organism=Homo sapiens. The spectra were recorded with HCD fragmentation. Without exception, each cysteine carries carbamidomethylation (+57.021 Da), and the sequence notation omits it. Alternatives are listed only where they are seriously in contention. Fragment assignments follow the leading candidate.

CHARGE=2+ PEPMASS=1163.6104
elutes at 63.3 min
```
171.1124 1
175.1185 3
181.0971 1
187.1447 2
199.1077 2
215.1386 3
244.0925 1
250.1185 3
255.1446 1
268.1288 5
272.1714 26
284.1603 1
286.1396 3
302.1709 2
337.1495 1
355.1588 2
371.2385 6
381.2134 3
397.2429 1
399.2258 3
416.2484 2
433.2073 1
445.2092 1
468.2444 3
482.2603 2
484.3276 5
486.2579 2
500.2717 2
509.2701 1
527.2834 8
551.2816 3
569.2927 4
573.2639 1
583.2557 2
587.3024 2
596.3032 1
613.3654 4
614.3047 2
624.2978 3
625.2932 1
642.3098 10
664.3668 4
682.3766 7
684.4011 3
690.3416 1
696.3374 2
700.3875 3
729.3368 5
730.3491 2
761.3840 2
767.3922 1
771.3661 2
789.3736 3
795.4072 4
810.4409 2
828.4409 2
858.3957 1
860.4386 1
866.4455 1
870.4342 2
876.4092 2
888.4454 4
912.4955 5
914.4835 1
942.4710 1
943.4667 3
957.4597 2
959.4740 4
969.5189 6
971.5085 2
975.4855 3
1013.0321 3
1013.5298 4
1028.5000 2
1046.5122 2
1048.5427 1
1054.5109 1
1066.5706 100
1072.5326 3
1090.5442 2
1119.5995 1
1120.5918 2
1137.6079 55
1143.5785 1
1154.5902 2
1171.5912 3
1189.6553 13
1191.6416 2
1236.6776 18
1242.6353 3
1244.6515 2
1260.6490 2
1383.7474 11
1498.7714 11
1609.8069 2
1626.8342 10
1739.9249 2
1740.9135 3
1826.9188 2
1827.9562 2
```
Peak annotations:
y1 +R 175.1185
y2 +P 272.1714
y3 +V 371.2385
y4 +L 484.3276
y5 +E 613.3654
y6 +A 684.4011
y8 +PM 912.4955
y9 +G 969.5189
y10 +P 1066.5706
y11 +A 1137.6079
y12 +V 1236.6776
y13 +F 1383.7474
y14 +D 1498.7714
y15 +Q 1626.8342
y16 +L 1739.9249
y19++ +PTS 1013.0321
b2 +TL 215.1386
b3 +S 302.1709
b4 +P 399.2258
b5 +T 500.2717
b6 +S 587.3024
b7 +L 700.3875
b8 +Q 828.4409
b9 +D 943.4667
b10 +F 1090.5442
b12 +VA 1260.6490
y2-NH3 255.1446
y11-H2O 1119.5995
y11-NH3 1120.5918
y15-NH3 1609.8069
b3-H2O 284.1603
b4-H2O 381.2134
b5-H2O 482.2603
b6-H2O 569.2927
b7-H2O 682.3766
b8-H2O 810.4409
b10-H2O 1072.5326
b11-H2O 1171.5912
b12-H2O 1242.6353
a2 187.1447
p-H2O++ 1154.5902
internal VA 171.1124
internal PT-H2O 181.0971
internal PT 199.1077
internal QD 244.0925
internal SPT-H2O 268.1288
internal SPT 286.1396
internal DFVA 433.2073
internal MAEL 445.2092
internal PTSLQ 527.2834
internal PGPMAE 583.2557
internal PTSLQD 642.3098
y19++ isotope 1013.5298
y16 isotope 1740.9135
Sequence: TLSPTSLQDFVAPGPMAELVPR (confidence 0.99)
PTMs: none | Formula: C104H168N26O32S | Monoisotopic mass: 2325.2039 Da | Explained intensity: 78% | From protein: Pleckstrin homology domain-containing family G member 5 (PLEKHG5, O94827) | Protein's organism: Homo sapiens | Precursor neutral mass: 2325.206 Da